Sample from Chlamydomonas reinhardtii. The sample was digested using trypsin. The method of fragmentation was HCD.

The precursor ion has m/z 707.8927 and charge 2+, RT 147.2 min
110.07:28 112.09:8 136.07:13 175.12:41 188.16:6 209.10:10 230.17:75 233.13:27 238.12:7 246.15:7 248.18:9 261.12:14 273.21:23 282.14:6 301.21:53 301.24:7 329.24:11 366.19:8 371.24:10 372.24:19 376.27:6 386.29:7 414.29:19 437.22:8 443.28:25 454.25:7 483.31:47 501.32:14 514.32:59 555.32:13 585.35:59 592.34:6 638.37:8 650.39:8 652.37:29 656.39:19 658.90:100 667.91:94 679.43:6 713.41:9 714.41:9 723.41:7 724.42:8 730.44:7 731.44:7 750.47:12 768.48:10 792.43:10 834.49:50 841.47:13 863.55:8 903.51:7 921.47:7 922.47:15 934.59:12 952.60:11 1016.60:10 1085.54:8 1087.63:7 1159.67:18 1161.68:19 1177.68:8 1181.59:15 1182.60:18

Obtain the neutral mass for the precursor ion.
Mass (neutral) 1413.771 Da, computed as (m/z − 1.00728) × 2.

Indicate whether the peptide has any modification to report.
Yes. Reportable: a TMT 6/10/11-plex tag on the N-terminus and phosphorylation on S3.

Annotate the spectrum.
175.12 y1 +R
246.15 y2 +A
454.25 y4 +AH
638.37 y6 +AI
834.49 y8 +PV
301.21 b1 +(tmt)-A
414.29 b2 +L
366.19 y3-NH3
437.22 y4-NH3
903.51 y9-H3PO4
1016.60 y10-H3PO4
483.31 b3-H3PO4
679.43 b5-H3PO4
750.47 b6-H3PO4
863.55 b7-H3PO4
934.59 b8-H3PO4
273.21 a1
386.29 a2
658.90 parent-H3PO4++
110.07 Imm-H
112.09 Imm-R-NH3
230.17 intact tag

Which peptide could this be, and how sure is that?
(tmt)-ALS(ph)PVAIAHAR
Confidence: 99%

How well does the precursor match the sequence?
+0.9 ppm, based on a calculated m/z of 707.8921.

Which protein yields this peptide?
Uncharacterized protein (CHLRE_01g018750v5, A0A2K3E5X0), residues 896 to 906.